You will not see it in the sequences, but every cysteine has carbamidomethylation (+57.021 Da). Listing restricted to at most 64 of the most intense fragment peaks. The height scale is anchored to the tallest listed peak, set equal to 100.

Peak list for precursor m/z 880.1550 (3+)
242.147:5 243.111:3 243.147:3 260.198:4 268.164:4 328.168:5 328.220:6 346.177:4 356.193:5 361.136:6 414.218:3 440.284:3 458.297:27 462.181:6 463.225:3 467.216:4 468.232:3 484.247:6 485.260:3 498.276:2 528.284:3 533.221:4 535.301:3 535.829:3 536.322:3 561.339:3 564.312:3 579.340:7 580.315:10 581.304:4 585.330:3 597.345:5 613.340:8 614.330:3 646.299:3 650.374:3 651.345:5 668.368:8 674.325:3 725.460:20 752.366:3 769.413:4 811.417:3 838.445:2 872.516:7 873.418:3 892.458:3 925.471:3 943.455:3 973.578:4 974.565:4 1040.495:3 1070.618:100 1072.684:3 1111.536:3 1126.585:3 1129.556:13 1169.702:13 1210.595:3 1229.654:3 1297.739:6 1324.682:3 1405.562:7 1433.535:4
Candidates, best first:
  QLNQIATSSADVLQVPTFPGLPTIK - 99%
Chemical formula: C119H196N30O37 | Error: +2.0 ppm | Bond coverage: 15 of 24 | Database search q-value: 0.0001 | Precursor neutral mass: 2637.443 Da | Residues whose order the peaks leave open: Q1-L2, S8-D11, V12-L13, P19-L21, P22-T23, I24-K25
Assigned peaks:
- b2, 242.147
- internal NQ, 243.111
- y2, 260.198
- internal PGL, 268.164
- internal PTF, 346.177
- b3, 356.193
- internal SSAD, 361.136
- y4-H2O, 440.284
- y4, 458.297
- b4-NH3, 467.216
- b4, 484.247
- b5-NH3, 580.315
- b5, 597.345
- b6-H2O, 650.374
- b6-NH3, 651.345
- b6, 668.368
- y7, 725.460
- b7, 769.413
- b8-H2O, 838.445
- y8, 872.516
- b9-H2O, 925.471
- y9, 973.578
- y10, 1070.618
- b11-H2O, 1111.536
- b11, 1129.556
- y11, 1169.702
- b12-H2O, 1210.595
- y12, 1297.739
- b13-NH3, 1324.682

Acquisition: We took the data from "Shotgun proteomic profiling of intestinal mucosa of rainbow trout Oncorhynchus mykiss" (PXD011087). The sample was sourced from Oncorhynchus mykiss. Sample details: material: posterior intestinal mucosa; treatment: mock exposure (sterile tryptic soya broth); time: 3 days post exposure; extract: FASP tryptic digest. For digestion, trypsin was used. The instrument used was TripleTOF 5600.